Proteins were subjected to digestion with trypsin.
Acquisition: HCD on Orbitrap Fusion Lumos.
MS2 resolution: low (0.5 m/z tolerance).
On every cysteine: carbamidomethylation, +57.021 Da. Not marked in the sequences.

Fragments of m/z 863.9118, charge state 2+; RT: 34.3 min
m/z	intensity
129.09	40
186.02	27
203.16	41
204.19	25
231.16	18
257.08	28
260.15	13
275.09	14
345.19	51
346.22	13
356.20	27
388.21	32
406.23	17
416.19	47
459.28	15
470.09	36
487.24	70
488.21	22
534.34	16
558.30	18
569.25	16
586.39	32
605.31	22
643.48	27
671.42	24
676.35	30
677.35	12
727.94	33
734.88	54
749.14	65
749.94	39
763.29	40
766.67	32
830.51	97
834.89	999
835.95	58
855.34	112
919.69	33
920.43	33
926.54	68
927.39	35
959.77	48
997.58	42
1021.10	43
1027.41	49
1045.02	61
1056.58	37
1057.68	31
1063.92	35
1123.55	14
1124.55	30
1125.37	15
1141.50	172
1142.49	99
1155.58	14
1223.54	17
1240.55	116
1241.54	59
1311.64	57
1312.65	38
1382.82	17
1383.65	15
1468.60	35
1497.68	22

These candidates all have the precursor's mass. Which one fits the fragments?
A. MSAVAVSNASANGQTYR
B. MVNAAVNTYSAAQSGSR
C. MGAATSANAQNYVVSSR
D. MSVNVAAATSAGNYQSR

B, namely MVNAAVNTYSAAQSGSR. The matched b and y ions number 0 for A, 17 for B, 2 for C and 1 for D.

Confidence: 0.99
Assignments:
a2 203.16
b3 345.19
y4 406.23
b4 416.19
b5-NH3 470.09
b5 487.24
b5 iso1 488.21
y5 534.34
b6-NH3 569.25
b6 586.39
y6 605.31
y7 676.35
y7 iso1 677.35
y8 763.29
y9 926.54
y9 iso1 927.39
y10 1027.41
y11-H2O 1123.55
y11-NH3 1124.55
y11-NH3 iso1 1125.37
y11 1141.50
y11 iso1 1142.49
y12-NH3 1223.54
y12 1240.55
y12 iso1 1241.54
y13 1311.64
y13 iso1 1312.65